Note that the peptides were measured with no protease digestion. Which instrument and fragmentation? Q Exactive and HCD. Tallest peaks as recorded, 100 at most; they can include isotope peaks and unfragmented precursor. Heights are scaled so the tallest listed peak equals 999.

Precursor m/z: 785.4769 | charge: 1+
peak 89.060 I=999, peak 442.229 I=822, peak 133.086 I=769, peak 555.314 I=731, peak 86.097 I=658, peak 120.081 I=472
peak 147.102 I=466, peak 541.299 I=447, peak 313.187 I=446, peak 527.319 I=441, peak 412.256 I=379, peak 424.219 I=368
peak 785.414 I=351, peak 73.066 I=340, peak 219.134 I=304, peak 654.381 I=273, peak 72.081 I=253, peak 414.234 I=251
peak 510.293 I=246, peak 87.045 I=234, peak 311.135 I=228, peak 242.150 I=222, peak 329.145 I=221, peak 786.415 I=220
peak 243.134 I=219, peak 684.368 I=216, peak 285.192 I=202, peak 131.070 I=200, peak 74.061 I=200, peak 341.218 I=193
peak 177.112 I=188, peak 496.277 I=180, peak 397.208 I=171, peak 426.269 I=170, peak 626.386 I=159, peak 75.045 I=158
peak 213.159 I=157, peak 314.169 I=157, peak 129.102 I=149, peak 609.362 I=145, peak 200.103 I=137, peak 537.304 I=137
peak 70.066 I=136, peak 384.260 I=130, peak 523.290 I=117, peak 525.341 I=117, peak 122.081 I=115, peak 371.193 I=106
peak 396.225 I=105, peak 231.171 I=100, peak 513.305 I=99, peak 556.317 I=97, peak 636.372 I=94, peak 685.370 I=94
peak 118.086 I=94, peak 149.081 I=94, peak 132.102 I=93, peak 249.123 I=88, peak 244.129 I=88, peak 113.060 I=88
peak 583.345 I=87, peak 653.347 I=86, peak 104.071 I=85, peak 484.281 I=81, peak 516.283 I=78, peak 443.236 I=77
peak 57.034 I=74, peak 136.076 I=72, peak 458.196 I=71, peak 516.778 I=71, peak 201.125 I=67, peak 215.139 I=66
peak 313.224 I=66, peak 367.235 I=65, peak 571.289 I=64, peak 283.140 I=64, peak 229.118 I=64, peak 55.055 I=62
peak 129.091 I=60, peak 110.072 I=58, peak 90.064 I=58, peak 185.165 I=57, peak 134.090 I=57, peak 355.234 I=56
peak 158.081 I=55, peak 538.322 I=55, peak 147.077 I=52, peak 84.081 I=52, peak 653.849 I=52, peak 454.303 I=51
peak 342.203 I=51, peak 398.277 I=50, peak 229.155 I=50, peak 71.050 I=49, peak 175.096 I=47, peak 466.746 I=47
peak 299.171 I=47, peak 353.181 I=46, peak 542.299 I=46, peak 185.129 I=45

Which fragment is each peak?
| m/z | ion |
|---|---|
| 72.081 | immonium V |
| 86.097 | immonium L/I |
| 132.102 | y1+ |
| 200.103 | AGA internal |
| 213.159 | y2-H2O+ |
| 215.139 | a2+ |
| 231.171 | y2+ |
| 242.150 | GAL internal |
| 243.134 | b2+ |
| 313.187 | AGAL internal |
| 314.169 | b3+ |
| 329.145 | EAGA internal |
| 341.218 | GALV internal |
| 353.181 | b4-H2O+ |
| 371.193 | b4+ |
| 414.234 | a5+ |
| 424.219 | b5-H2O+ |
| 442.229 | b5+ |
| 443.236 | b5+ isotope |
| 527.319 | a6+ |
| 537.304 | b6-H2O+ |
| 555.314 | b6+ |
| 556.317 | b6+ isotope |
| 626.386 | a7+ |
| 636.372 | b7-H2O+ |
| 654.381 | b7+ |

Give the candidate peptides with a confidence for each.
{"LEAGALVL": 0.98}

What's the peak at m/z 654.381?
Peak at m/z 654.381, assigned b7+: the first 7 residues (LEAGALV), charge 1+.